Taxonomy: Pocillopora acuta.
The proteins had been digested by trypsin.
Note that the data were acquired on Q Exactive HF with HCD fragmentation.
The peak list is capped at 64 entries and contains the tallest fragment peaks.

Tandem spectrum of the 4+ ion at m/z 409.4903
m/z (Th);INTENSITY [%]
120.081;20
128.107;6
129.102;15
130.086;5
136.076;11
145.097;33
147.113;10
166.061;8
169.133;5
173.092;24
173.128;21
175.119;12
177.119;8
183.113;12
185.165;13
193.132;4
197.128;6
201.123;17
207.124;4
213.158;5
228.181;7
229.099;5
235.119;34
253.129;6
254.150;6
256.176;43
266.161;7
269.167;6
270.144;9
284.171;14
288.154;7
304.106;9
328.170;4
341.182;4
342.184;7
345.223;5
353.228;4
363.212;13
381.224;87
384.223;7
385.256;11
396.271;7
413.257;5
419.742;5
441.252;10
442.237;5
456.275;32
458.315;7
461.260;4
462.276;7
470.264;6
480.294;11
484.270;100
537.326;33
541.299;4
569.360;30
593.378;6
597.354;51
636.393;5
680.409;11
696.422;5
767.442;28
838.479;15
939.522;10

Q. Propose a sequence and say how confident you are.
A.
1) RVPMIVTASSLVPHK (near certain, 99%)

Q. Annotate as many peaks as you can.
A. 120.081 -> b2-NH3^2+, 129.102 -> y1-H2O, 130.086 -> y1-NH3, 145.097 -> internal-TA-CO, 147.113 -> y1, 169.133 -> internal-VP-CO, 173.092 -> internal-TA, 173.128 -> internal-VT-CO, 177.119 -> b3^2+, 183.113 -> internal-VT-H2O, 185.165 -> internal-IV-CO, 197.128 -> internal-VP, 201.123 -> internal-VT, 207.124 -> internal-PH-CO, 213.158 -> internal-IV, 228.181 -> a2, 229.099 -> internal-PM, 235.119 -> internal-PH, 256.176 -> b2, 266.161 -> y2-H2O, 270.144 -> internal-SSL-H2O, 284.171 -> y2, 288.154 -> internal-SSL, 328.170 -> internal-VPM, 342.184 -> internal-PMI, 353.228 -> b3, 363.212 -> y3-H2O, 381.224 -> y3, 384.223 -> y7^2+, 419.742 -> y8^2+, 441.252 -> internal-VPMI, 456.275 -> a4, 461.260 -> y9-H2O^2+, 470.264 -> y9^2+, 480.294 -> y4, 484.270 -> b4, 569.360 -> a5, 593.378 -> y5, 597.354 -> b5, 680.409 -> y6, 696.422 -> b6, 767.442 -> y7, 838.479 -> y8, 939.522 -> y9